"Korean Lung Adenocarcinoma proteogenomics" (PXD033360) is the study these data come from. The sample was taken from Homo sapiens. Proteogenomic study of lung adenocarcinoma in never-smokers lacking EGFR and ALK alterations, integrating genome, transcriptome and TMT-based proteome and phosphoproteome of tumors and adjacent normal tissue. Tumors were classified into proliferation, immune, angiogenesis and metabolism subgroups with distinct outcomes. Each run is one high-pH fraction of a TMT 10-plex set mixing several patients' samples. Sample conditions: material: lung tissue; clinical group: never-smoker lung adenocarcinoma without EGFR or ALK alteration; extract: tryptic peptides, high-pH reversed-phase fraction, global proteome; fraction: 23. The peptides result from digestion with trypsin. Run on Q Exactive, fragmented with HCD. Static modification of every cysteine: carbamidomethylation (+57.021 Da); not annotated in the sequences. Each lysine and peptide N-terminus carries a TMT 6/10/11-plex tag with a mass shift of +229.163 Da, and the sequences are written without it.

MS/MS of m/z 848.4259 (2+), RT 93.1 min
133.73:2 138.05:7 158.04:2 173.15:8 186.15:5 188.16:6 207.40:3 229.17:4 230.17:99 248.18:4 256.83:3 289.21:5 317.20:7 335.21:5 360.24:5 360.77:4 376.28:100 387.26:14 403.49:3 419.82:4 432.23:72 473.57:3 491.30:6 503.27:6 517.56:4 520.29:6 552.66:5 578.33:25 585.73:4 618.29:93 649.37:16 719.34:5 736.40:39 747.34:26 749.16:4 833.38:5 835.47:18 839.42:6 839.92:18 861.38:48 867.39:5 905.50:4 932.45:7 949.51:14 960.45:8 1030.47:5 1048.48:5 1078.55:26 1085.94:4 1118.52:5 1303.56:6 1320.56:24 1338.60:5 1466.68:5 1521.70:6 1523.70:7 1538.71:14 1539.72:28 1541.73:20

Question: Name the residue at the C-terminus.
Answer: That is lysine (K).

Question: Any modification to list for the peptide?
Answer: No modifications to list.

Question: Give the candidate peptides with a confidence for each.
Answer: SDADENVSASDK, confident, 99%

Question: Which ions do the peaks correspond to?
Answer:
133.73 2 unknown
138.05 7 unknown
158.04 2 unknown
173.15 8 unknown
186.15 5 unknown
188.16 6 unknown
207.40 3 unknown
229.17 4 unknown
230.17 99 tag ion
248.18 4 unknown
256.83 3 unknown
289.21 5 a1
317.20 7 b1
335.21 5 unknown
360.24 5 unknown
360.77 4 unknown
376.28 100 y1
387.26 14 unknown
403.49 3 unknown
419.82 4 unknown
432.23 72 b2
473.57 3 unknown
491.30 6 y2
503.27 6 b3
517.56 4 unknown
520.29 6 unknown
552.66 5 unknown
578.33 25 y3
585.73 4 unknown
618.29 93 b4
649.37 16 y4
719.34 5 a5
736.40 39 y5
747.34 26 b5
749.16 4 unknown
833.38 5 a6
835.47 18 y6
839.42 6 parent-H2O 2+
839.92 18 parent-NH3 2+
861.38 48 b6
867.39 5 unknown
905.50 4 unknown
932.45 7 a7
949.51 14 y7
960.45 8 b7
1030.47 5 unknown
1048.48 5 unknown
1078.55 26 y8
1085.94 4 unknown
1118.52 5 b9
1303.56 6 b11-NH3
1320.56 24 b11
1338.60 5 unknown
1466.68 5 unknown
1521.70 6 unknown
1523.70 7 unknown
1538.71 14 unknown
1539.72 28 unknown
1541.73 20 unknown

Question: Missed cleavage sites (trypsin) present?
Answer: It has none.

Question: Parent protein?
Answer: DNA repair protein RAD50 (RAD50, Q92878), residues 1167 to 1178.

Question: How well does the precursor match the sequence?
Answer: The expected m/z is 848.4255, making the error +0.5 ppm.

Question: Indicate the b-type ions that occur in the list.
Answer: b1, b2, b3, b4, b5, b6, b7, b9 and b11.